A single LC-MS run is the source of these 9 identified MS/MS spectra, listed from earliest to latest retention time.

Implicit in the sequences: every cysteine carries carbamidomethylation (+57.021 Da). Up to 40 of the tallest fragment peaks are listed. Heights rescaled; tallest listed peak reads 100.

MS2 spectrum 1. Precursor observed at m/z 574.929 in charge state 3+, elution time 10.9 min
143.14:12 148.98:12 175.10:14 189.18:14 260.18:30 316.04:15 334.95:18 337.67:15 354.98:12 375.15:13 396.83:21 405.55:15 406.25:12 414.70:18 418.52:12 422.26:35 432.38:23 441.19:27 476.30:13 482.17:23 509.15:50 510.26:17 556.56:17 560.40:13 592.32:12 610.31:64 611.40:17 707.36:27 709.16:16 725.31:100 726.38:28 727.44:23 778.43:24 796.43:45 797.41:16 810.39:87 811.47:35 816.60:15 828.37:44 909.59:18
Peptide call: STAAHSTATVADTSSCR
P(correct): 0.99
Share of listed intensity explained: 56%
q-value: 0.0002
Peak annotations: y1+ (175.10); b2+ (189.18); b3+ (260.18); y2+ (334.95); b9++ (414.70); y3+ (422.26); y4+ (509.15); y4+ iso1 (510.26); y5-H2O+ (592.32); y5+ (610.31); y5+ iso1 (611.40); y6-H2O+ (707.36); y6+ (725.31); y6+ iso1 (726.38); y7-H2O+ (778.43); y7+ (796.43); y7+ iso1 (797.41); b9+ (828.37)

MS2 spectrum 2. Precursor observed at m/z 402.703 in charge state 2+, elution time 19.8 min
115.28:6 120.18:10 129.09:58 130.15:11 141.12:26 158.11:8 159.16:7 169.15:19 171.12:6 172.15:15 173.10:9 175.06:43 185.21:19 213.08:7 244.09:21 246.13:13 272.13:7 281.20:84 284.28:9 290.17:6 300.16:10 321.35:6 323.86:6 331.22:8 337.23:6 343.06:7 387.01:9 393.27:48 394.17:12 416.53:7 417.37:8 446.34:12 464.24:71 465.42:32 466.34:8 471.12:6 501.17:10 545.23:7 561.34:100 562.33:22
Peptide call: AGDPAFAR
P(correct): 0.99
Share of listed intensity explained: 61%
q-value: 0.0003
Peak annotations: F immonium (120.18); b2+ (129.09); y1-NH3+ (158.11); y1+ (175.06); b3+ (244.09); y2+ (246.13); y5++ (281.20); y3+ (393.27); y4+ (464.24); y5+ (561.34); y5+ iso1 (562.33)

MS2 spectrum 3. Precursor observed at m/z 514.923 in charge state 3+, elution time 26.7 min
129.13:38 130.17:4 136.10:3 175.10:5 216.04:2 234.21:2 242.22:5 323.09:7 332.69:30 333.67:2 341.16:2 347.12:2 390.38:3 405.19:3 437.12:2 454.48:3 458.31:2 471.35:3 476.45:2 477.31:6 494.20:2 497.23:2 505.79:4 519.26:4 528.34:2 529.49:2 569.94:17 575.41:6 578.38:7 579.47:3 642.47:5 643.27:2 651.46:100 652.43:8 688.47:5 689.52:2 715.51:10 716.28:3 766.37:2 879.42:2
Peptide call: LKYTEEDFRGER
P(correct): 0.99
Share of listed intensity explained: 62%
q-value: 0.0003
Peak annotations: Y immonium (136.10); y1+ (175.10); b2+ (242.22); y5++ (332.69); y6++ (390.38); b3+ (405.19); y11+++ (477.31); y8++ (519.26); y9++ (569.94); y10-H2O++ (642.47); y10++ (651.46); y11++ (715.51); b7+ (879.42)

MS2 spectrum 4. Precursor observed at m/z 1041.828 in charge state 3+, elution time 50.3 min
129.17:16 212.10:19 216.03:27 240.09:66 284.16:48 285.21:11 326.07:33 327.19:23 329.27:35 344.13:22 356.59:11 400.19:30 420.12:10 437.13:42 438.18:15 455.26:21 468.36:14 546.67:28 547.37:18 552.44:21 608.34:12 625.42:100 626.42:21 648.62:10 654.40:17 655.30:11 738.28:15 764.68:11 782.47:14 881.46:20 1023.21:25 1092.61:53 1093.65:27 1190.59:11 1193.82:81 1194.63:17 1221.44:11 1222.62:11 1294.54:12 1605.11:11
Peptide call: (-17.03)-QQSQPADPGAVDKVDPNTAEPNAGQPGAAPGR
P(correct): 0.90
Share of listed intensity explained: 56%
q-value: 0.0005
Organism: Methylorubrum extorquens
Peak annotations: a2+ (212.10); b2+ (240.09); y3+ (329.27); y4+ (400.19); b4-H2O+ (437.13); b4+ (455.26); b5+ (552.44); y7-NH3+ (608.34); y7+ (625.42); y7+ iso1 (626.42); b7+ (738.28); y10+ (881.46); y12+ (1092.61); y12+ iso1 (1093.65); y25++ (1193.82)

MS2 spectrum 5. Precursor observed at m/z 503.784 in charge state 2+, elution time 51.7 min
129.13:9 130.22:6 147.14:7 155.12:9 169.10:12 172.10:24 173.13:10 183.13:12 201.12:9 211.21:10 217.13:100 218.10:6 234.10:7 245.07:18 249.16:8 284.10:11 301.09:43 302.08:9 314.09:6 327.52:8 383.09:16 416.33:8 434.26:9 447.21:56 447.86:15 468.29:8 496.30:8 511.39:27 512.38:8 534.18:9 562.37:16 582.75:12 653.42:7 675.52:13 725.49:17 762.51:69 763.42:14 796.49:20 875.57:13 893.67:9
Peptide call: MLSIQSLSK
P(correct): 0.99
Share of listed intensity explained: 43%
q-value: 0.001
Peak annotations: y1-H2O+ (129.13); y1+ (147.14); a2+ (217.13); y2+ (234.10); b2+ (245.07); b3-H2O+ (314.09); y4-H2O+ (416.33); y4+ (434.26); y5+ (562.37); y6+ (675.52); y7+ (762.51); y7+ iso1 (763.42); y8+ (875.57)

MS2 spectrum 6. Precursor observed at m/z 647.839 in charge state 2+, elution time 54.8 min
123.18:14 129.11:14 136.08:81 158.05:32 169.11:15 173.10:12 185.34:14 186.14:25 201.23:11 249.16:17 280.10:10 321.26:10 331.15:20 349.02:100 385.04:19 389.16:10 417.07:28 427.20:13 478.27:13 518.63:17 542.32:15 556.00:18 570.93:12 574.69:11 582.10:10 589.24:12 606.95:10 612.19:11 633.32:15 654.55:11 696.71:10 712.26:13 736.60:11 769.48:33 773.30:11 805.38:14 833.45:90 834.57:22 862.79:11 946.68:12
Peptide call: NAYIPM(+15.99)SIIEK
P(correct): 0.99
Share of listed intensity explained: 57%
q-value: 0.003
Peak annotations: y1-H2O+ (129.11); Y immonium (136.08); a2+ (158.05); b2-NH3+ (169.11); b2+ (186.14); a3+ (321.26); b3-H2O+ (331.15); b3+ (349.02); y3+ (389.16); b5-NH3+ (542.32); y5+ (589.24); y6+ (736.60); y7+ (833.45); y7+ iso1 (834.57); y8+ (946.68)

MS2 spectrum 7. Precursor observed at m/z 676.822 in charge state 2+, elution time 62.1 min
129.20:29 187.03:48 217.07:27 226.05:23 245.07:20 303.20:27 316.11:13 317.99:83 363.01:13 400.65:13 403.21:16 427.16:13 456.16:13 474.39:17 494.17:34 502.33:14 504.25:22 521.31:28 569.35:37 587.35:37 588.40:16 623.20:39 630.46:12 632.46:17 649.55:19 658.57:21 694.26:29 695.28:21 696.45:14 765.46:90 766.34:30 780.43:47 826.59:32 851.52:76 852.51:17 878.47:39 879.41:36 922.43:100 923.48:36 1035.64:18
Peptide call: GEMLAAMQSMGVK
P(correct): 0.99
Share of listed intensity explained: 43%
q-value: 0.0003
Organism: Methylorubrum extorquens
Peak annotations: b2+ (187.03); y3+ (303.20); b3+ (317.99); a4+ (403.21); b5+ (502.33); y5-NH3+ (504.25); y5+ (521.31); y7+ (780.43); y8+ (851.52); y8+ iso1 (852.51); y9+ (922.43); y9+ iso1 (923.48); y10+ (1035.64)

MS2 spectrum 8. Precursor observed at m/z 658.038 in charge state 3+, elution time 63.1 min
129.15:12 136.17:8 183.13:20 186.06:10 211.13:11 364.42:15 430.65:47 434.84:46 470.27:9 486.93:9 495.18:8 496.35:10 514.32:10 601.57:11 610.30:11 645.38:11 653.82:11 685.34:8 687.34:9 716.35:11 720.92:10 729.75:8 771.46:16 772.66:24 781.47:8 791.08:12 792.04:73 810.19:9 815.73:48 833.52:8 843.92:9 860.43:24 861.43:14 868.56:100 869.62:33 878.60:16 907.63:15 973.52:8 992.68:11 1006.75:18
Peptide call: SFGKGSVQSIIPLGGQGALR
P(correct): 0.90
Share of listed intensity explained: 32%
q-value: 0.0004
Organism: Methylorubrum extorquens
Peak annotations: y9++ (434.84); b10++ (496.35); b12++ or y6+ (601.57); b7-H2O+ (645.38); y8+ (771.46); b9-H2O+ or y18-H2O++ (860.43); y9+ (868.56); b9+ (878.60); b10-H2O+ (973.52)

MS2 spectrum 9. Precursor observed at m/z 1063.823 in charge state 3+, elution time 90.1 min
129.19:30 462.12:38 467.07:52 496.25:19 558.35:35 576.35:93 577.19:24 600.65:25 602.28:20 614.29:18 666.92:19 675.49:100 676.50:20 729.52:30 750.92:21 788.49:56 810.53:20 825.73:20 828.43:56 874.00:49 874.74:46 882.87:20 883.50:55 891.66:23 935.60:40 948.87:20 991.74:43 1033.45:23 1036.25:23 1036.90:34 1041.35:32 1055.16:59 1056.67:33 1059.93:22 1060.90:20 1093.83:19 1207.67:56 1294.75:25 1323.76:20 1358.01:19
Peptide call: DIKEQDVYMGDMPLMTDNGTFIVNGTER
P(correct): 0.99
Share of listed intensity explained: 55%
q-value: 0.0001
Organism: Methylorubrum extorquens
Peak annotations: y4+ (462.12); b8++ (496.25); y5+ (576.35); y5+ iso1 (577.19); b5+ (614.29); y6+ (675.49); y6+ iso1 (676.50); b6+ (729.52); y7+ (788.49); b7-H2O+ (810.53); y15-H2O++ (825.73); b7+ (828.43); y16++ (882.87); y8+ (935.60); y17++ (948.87); b8+ or b17++ (991.74); y9+ (1036.90); y10+ (1093.83); y11+ (1207.67); b11+ (1294.75)

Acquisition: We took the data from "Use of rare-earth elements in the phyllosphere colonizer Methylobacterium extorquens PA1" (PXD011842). This one is from Methylorubrum extorquens PA1. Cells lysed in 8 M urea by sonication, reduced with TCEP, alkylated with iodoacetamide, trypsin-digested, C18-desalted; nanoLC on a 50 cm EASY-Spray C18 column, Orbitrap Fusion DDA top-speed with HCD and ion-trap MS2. The sample: strain: PA1; material: bacterial cells. Digestion enzyme: trypsin. Mass spectrometer: Orbitrap Fusion. Fragmentation method: HCD. Fragment tolerance: 0.5 m/z.